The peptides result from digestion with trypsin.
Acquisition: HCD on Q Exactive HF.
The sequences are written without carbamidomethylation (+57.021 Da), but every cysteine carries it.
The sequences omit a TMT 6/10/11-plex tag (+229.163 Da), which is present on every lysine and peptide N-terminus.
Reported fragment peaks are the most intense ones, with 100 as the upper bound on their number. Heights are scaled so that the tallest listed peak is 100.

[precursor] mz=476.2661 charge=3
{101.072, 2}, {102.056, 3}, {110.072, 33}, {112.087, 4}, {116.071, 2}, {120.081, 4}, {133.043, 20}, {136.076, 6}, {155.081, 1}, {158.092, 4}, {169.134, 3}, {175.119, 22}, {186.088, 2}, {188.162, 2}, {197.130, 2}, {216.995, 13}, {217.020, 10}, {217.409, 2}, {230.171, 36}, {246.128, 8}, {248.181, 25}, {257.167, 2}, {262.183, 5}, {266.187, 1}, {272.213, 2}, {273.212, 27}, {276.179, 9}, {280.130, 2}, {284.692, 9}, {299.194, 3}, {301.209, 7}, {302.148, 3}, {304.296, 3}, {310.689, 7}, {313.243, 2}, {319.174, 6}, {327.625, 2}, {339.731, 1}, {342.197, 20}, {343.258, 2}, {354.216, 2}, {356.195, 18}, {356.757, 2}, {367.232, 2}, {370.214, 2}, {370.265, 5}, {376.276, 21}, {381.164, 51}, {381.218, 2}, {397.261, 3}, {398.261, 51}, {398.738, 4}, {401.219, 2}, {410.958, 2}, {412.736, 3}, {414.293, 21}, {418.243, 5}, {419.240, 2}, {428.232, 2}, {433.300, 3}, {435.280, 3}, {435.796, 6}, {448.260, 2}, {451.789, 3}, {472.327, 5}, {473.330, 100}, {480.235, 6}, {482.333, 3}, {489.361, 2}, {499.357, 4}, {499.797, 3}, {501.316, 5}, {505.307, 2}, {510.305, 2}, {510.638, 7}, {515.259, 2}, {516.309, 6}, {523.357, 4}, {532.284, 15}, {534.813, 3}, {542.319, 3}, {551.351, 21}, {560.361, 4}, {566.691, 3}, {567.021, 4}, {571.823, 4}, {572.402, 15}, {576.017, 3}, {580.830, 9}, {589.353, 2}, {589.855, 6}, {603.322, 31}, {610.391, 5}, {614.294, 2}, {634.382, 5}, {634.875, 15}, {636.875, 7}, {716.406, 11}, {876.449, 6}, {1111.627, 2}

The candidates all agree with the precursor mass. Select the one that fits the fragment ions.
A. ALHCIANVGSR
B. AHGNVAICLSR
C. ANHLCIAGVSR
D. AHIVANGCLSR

Selected: A, ALHCIANVGSR. Counting the matched b and y ions gives 14 for A, 2 for B, 3 for C and 5 for D.

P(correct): 0.99
Labelled peaks: 110.072 imm(H), 112.087 imm(R-NH3), 133.043 imm(C(cam)), 158.092 y1-NH3, 175.119 y1, 230.171 whole tag, 273.212 a1, 276.179 b3^2, 301.209 b1, 302.148 y3-NH3, 319.174 y3, 356.195 b4^2, 401.219 y4-NH3, 412.736 b5^2, 414.293 b2, 418.243 y4, 448.260 b6^2, 515.259 y5-NH3, 523.357 a3, 532.284 y5, 551.351 b3, 603.322 y6, 716.406 y7, 876.449 y8